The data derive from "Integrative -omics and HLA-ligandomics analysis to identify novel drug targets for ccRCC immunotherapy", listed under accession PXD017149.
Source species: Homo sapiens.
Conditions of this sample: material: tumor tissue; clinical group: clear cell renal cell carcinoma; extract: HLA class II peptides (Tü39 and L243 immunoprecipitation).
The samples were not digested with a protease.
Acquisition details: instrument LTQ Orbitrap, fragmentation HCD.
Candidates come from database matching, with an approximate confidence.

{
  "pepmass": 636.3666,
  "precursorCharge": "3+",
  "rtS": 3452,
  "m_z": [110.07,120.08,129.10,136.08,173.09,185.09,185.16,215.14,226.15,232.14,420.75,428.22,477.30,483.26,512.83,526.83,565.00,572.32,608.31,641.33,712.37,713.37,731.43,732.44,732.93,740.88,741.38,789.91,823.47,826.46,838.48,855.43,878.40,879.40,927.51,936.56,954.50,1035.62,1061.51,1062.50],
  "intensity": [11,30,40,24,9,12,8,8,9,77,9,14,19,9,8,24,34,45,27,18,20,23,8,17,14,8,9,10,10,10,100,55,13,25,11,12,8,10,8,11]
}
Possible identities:
1) VDRTRIVIVPSLNPDGR: 90%
Chemical formula: C82H143N27O25; Calculated monoisotopic mass: 1906.0748 Da; Bond coverage: 6 of 16; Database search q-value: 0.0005; Source protein: Carboxypeptidase D (CPD, O75976); Protein positions: 1025-1041; Taxon: Homo sapiens; Neutral mass: 1906.078 Da; Stretches of unproven order: V1-D2, R3-V7, P10-N13, P14-D15, G16-R17
Peak identities: 185.09 -> PS internal; 232.14 -> y2; 420.75 -> b7^2; 428.22 -> y8^2; 477.30 -> b8^2; 526.83 -> b9^2; 565.00 -> y15^3; 732.44 -> b13^2; 823.47 -> b7-NH3; 838.48 -> b15^2; 855.43 -> y8; 936.56 -> b8-NH3; 954.50 -> y9; 1035.62 -> b9-NH3
Looks chimeric with: RSAGYLDDVTLASARPGPG, 3+, precursor 634.99. Ions: 173.09 -> y2; 483.26 -> y5; 641.33 -> y7; 712.37 -> y8; 878.40 -> b8